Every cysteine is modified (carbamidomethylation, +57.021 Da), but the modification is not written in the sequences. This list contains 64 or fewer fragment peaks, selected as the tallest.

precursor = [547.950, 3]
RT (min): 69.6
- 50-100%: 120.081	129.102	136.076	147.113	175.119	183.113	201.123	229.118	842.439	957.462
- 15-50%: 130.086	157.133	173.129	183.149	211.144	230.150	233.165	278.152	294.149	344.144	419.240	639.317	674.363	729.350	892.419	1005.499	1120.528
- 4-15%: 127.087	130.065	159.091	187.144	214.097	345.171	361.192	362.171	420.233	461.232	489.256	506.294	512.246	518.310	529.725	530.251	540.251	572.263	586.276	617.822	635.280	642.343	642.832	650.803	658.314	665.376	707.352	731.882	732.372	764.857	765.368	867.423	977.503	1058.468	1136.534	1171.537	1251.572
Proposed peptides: {"FLPLLDAAHEDCLK": "highly likely, 90%"}
Theoretical neutral mass: 1640.8232 Da
Intensity explained: 23%
Cleavages seen: 5 of 13
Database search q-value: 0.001
Observed mass: 1640.828 Da
Peak labels: imm. F (120.081), y1-H2O (129.102), y1 (147.113), y1-NH3 (130.086), a2 (233.165), y10(2+) (586.276), y9 (1058.468), y3 (420.233), y10 (1171.537), y9(2+) (529.725), y12(3+) (461.232)

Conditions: The origin of the sample is Dreissena polymorpha. Protein cleavage by trypsin. Mass spectrometer used: Q Exactive.